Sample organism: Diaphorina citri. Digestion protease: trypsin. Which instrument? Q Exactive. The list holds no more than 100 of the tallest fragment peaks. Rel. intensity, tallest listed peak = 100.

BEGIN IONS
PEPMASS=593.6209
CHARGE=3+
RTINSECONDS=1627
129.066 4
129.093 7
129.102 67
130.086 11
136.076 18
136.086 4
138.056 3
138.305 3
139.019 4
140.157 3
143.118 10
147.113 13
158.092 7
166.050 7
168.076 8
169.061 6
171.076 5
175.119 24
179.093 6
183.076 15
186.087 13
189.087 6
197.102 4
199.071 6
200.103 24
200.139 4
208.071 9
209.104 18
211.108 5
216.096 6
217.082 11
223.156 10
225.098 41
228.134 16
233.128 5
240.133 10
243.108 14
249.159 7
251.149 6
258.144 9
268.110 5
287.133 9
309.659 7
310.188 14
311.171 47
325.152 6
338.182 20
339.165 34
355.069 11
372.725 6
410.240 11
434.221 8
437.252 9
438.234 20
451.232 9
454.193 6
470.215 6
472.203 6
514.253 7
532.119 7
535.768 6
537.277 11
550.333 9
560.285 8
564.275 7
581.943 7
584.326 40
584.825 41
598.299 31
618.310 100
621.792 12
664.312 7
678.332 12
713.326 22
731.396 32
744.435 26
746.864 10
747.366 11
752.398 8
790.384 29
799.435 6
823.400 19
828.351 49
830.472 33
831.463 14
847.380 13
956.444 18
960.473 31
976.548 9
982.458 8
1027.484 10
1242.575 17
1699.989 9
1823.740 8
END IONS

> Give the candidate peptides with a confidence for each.
AQSHLSQAKDDFFER
Probability correct: 0.99
Alternative assignments: -

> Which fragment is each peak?
  158.092 y1-NH3+
  175.119 y1+
  183.076 b2-NH3+
  200.103 b2+
  287.133 b3+
  338.182 internal SHL
  451.232 y3+
  470.215 y7-NH3++
  537.277 b5+
  598.299 y4+
  621.792 y10++
  678.332 y11++
  713.326 y5+
  746.864 y12++
  747.366 y12++ iso1
  790.384 y13++
  823.400 b8+
  828.351 y6+
  956.444 y7+
  1027.484 y8+
  1242.575 y10+

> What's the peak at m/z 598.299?
m/z 598.299 is identified as y4+, representing the last 4 residues (FFER), charge 1+.

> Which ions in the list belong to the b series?
b2, b3, b5 and b8.